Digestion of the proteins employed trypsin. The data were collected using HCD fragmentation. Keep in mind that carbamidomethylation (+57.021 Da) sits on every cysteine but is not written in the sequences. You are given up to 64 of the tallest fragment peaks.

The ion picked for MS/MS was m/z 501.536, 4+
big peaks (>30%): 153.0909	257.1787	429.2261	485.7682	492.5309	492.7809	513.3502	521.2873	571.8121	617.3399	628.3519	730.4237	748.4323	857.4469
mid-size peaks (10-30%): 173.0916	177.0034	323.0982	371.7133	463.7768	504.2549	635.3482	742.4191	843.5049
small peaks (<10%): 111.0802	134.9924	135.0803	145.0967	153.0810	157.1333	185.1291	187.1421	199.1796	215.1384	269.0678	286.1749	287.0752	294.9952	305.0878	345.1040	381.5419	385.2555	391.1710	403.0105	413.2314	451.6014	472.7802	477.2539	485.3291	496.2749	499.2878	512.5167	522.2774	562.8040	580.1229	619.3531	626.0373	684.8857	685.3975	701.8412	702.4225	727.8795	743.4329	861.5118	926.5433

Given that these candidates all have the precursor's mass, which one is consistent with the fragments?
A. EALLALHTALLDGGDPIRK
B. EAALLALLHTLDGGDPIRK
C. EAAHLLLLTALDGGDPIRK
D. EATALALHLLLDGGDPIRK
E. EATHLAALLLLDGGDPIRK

C

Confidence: confident
Identified fragments: 157.1333 int(AL-CO); 173.0916 a2; 185.1291 int(AL); 187.1421 int(LT-CO); 215.1384 int(LT); 257.1787 y4++; 286.1749 int(LTA); 345.1040 int(DGGD); 371.7133 y7++; 381.5419 y11+++; 391.1710 b4-H2O; 429.2261 y8++; 472.7802 b9-H2O++; 477.2539 y9-NH3++; 485.7682 y9++; 504.2549 b5-H2O; 513.3502 y4; 521.2873 y10++; 562.8040 y11-H2O++; 571.8121 y11++; 617.3399 b6-H2O; 619.3531 y12-H2O++; 628.3519 y12++; 635.3482 b6; 685.3975 y6; 730.4237 b7-H2O; 742.4191 y7; 748.4323 b7; 843.5049 b8-H2O; 857.4469 y8; 861.5118 b8